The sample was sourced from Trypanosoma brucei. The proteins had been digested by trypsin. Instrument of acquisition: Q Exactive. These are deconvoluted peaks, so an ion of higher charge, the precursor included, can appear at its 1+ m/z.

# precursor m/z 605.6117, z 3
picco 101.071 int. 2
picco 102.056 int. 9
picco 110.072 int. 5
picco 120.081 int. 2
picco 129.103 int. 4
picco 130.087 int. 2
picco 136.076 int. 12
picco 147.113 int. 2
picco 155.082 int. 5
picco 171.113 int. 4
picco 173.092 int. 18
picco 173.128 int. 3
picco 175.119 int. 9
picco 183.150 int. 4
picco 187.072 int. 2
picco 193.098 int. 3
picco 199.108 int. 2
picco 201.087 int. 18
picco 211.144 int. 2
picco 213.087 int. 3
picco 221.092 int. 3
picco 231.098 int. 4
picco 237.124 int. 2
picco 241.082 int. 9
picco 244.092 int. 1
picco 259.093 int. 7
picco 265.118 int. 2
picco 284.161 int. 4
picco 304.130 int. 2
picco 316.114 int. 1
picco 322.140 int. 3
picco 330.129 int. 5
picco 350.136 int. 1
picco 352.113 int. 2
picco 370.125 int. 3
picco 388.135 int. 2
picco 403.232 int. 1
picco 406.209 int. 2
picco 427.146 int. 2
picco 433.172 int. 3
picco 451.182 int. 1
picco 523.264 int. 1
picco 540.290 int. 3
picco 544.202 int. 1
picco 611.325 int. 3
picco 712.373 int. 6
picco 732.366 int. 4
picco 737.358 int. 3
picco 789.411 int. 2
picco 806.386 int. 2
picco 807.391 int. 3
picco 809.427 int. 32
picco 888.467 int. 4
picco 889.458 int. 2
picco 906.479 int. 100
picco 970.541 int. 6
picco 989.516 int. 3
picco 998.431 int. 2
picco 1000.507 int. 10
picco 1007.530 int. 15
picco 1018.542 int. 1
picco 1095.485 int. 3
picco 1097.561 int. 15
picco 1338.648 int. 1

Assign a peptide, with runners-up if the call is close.
AEEEEGYTPPTAHLDR
Estimated probability: 99%
Also possible: nothing close

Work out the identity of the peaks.
102.06 E immonium; 110.07 H immonium; 136.08 Y immonium; 171.11 internal-TP-CO; 173.09 a2; 175.12 y1; 187.07 internal-EG; 193.10 internal-GY-CO; 199.11 internal-TP; 201.09 b2; 221.09 internal-GY; 231.10 internal-EE-CO; 237.12 internal-YT-CO; 241.08 internal-EE-H2O; 259.09 internal-EE; 265.12 internal-YT; 304.13 internal-GYT-H2O; 316.11 internal-EEG; 322.14 internal-GYT; 330.13 b3; 350.14 internal-EGY; 370.13 internal-EEE-H2O; 388.14 internal-EEE; 403.23 y3; 451.18 internal-EGYT; 523.26 y4-NH3; 540.29 y4; 611.33 y5; 712.37 y6; 809.43 y7; 888.47 y8-H2O; 889.46 y8-NH3; 906.48 y8; 989.52 y9-H2O; 1007.53 y9; 1338.65 y12-H2O

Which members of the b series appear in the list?
b2 and b3.

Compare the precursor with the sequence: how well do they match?
Against the calculated m/z of 605.6112, the error is +0.8 ppm.

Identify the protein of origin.
adenylate cyclase (Tb07.2F2.270, Q57VK5), residues 979 to 994 (not unique: other genes encoding it, 4).